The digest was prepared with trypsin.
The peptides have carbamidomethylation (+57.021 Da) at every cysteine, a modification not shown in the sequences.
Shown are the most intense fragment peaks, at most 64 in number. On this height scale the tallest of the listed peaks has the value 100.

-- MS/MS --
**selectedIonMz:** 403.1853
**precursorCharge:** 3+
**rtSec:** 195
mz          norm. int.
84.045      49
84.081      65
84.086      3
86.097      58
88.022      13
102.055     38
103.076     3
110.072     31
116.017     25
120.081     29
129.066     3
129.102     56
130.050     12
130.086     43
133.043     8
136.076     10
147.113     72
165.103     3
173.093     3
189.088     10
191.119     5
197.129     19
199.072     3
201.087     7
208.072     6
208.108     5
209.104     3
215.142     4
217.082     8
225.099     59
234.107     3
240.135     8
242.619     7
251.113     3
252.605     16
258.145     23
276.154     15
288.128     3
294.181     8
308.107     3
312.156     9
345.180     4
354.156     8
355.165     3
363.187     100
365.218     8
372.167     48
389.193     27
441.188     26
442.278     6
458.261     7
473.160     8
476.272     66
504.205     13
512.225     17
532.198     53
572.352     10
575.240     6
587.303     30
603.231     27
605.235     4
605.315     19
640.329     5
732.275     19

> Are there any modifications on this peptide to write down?
None.

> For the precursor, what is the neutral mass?
By the relation M = (m/z − 1.00728) × 3, M is 1206.534 Da.

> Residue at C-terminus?
Lysine, K.

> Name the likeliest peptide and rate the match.
- SHFCAEISEK - 99%

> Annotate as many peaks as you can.
147.113 -> y1, 276.154 -> y2, 363.187 -> y3, 476.272 -> y4, 605.315 -> y5, 225.099 -> b2, 372.167 -> b3, 532.198 -> b4, 603.231 -> b5, 732.275 -> b6, 129.102 -> y1-18, 130.086 -> y1-17, 258.145 -> y2-18, 345.180 -> y3-18, 173.093 -> y3-18^2, 458.261 -> y4-18, 587.303 -> y5-18, 354.156 -> b3-18, 504.205 -> a4, 575.240 -> a5, 189.088 -> internal SE-28, 199.072 -> internal SE-18, 201.087 -> internal AE, 217.082 -> internal SE, 308.107 -> internal FC, 84.045 -> immonium E-18, 84.081 -> immonium K-17, 86.097 -> immonium L/I, 102.055 -> immonium E, 110.072 -> immonium H, 120.081 -> immonium F, 133.043 -> immonium C(cam)